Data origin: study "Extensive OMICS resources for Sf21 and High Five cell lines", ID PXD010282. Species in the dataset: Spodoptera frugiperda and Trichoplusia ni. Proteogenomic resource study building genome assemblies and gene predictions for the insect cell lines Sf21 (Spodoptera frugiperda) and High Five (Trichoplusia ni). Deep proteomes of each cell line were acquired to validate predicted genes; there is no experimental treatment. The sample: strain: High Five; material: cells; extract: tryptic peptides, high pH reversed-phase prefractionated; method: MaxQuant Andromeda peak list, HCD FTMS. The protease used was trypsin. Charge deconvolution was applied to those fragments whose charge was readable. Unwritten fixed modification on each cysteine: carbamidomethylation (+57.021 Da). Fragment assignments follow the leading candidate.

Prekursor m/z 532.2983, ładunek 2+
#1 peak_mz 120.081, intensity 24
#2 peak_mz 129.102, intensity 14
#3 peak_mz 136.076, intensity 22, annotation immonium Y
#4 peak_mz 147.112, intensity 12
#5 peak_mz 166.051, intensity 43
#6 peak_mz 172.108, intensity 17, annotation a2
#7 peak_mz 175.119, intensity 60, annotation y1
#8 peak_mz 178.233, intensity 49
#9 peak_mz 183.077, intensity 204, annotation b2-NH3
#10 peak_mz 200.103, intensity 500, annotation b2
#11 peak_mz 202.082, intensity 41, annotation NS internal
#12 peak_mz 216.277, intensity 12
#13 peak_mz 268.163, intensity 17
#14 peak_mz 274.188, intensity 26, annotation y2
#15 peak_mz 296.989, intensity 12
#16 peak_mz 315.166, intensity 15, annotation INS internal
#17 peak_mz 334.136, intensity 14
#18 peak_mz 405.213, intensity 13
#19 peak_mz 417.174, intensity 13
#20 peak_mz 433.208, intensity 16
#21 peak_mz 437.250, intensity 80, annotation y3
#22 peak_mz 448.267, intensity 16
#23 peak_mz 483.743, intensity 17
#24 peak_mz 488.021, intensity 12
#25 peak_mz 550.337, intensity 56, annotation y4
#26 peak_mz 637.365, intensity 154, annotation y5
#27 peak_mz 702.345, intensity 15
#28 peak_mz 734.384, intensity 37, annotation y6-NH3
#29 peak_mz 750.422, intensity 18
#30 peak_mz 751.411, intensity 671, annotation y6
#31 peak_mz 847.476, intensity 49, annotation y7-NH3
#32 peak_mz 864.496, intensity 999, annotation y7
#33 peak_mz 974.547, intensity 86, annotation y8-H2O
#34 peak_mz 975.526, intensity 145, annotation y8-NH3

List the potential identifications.
AQINSLYVR 99%

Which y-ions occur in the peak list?
y1, y2, y3, y4, y5, y6 and y7.

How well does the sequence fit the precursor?
Referenced to the computed m/z of 532.2984, the error is -0.1 ppm.

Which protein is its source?
ATP-dependent Clp protease proteolytic subunit (LOC113498842, A0A7E5W3A3, Trichoplusia ni), residues 183 to 191.

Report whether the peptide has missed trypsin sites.
None were missed.